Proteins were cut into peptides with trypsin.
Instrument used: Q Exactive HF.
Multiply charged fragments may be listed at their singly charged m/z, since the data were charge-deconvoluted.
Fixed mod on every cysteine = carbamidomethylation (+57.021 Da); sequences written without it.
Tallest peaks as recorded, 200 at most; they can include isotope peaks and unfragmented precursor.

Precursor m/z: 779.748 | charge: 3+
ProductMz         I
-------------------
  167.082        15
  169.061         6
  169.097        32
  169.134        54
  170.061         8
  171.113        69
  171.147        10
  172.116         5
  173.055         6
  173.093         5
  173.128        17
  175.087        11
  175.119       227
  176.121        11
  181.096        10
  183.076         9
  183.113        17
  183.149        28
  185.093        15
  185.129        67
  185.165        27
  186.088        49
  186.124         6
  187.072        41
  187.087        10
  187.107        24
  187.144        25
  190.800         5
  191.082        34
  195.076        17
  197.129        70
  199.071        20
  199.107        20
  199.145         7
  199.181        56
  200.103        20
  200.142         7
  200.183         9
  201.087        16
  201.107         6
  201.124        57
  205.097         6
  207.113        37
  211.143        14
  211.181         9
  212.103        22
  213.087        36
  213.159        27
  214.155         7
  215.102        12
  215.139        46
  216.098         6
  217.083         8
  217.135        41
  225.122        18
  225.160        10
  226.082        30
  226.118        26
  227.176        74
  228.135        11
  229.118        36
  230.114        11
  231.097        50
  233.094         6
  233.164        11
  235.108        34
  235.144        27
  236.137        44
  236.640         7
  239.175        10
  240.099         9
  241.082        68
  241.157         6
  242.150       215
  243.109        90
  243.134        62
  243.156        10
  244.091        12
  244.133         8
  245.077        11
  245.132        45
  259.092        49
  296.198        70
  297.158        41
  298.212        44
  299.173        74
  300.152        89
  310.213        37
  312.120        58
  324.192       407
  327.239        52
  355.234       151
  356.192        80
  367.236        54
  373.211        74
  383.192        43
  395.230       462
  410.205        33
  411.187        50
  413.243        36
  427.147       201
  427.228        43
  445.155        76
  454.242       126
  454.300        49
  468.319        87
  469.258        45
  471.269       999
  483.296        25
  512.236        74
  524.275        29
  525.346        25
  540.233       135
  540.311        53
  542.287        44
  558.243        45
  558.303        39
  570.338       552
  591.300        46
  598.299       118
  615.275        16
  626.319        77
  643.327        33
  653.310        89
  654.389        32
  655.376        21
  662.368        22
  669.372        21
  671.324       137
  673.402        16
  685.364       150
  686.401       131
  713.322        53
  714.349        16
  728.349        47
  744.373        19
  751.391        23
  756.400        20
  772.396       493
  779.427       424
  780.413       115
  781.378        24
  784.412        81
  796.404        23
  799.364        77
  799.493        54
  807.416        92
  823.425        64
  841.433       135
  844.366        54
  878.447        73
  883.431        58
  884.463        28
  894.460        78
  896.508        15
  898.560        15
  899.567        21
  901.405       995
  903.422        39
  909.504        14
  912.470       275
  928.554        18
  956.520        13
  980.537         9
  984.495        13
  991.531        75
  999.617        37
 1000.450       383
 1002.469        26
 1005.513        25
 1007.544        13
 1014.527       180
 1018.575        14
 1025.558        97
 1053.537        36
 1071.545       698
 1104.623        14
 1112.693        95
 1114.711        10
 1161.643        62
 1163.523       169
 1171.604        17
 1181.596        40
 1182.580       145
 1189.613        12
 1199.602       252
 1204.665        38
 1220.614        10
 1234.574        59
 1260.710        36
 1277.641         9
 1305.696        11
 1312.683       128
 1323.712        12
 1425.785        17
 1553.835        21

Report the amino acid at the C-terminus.
Arginine, i.e. R.

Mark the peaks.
[(175.119, "y1+"), (471.269, "y4+"), (236.137, "y4++"), (570.338, "y5+"), (685.364, "y6+"), (772.396, "y7+"), (1014.527, "y9+"), (1071.545, "y10+"), (1199.602, "y11+"), (1312.683, "y12+"), (1425.785, "y13+"), (1553.835, "y15+"), (259.092, "b2+"), (445.155, "b4+"), (558.243, "b5+"), (671.324, "b6+"), (784.412, "b7+"), (841.433, "b8+"), (912.470, "b9+"), (1025.558, "b10+"), (1323.712, "b13+"), (454.242, "y4-NH3+"), (883.431, "y8-H2O+"), (1053.537, "y10-H2O+"), (1181.596, "y11-H2O+"), (1182.580, "y11-NH3+"), (591.300, "y11-H2O++"), (241.082, "b2-H2O+"), (312.120, "b3-H2O+"), (427.147, "b4-H2O+"), (540.233, "b5-H2O+"), (653.310, "b6-H2O+"), (823.425, "b8-H2O+"), (894.460, "b9-H2O+"), (1007.544, "b10-H2O+"), (1305.696, "b13-H2O+"), (231.097, "a2+"), (643.327, "a6+"), (169.097, "int(PA)"), (169.134, "int(VP-CO)"), (171.113, "int(LG)"), (173.093, "int(EA-CO)"), (183.076, "int(EA-H2O)"), (185.129, "int(AL)"), (186.088, "int(QG)"), (187.072, "int(AD)"), (187.107, "int(DV-CO)"), (197.129, "int(VP)"), (199.071, "int(ES-H2O)"), (199.181, "int(IL-CO)"), (200.103, "int(AQ)"), (201.087, "int(EA)"), (201.124, "int(DI-CO)"), (214.155, "int(LQ-CO)"), (215.102, "int(DV)"), (215.139, "int(LE-CO)"), (217.083, "int(ES)"), (225.122, "int(LE-H2O)"), (227.176, "int(IL)"), (229.118, "int(DI)"), (242.150, "int(LQ)"), (243.134, "int(LE)"), (297.158, "int(PAQ)"), (298.212, "int(ALL)"), (299.173, "int(LQG)"), (355.234, "int(LLQ)"), (383.192, "int(DVPA)"), (413.243, "int(ADIL)"), (172.116, "int(LG) isotope"), (176.121, "y1+ isotope"), (200.183, "int(IL-CO) isotope"), (236.640, "y4++ isotope"), (243.156, "int(LQ) isotope")]

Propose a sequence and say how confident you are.
EEADILLGALLQGLESDVPAQR (near certain)

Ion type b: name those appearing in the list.
b2, b4, b5, b6, b7, b8, b9, b10 and b13.

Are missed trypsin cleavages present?
No missed sites.

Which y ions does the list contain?
y1, y4, y5, y6, y7, y9, y10, y11, y12, y13 and y15.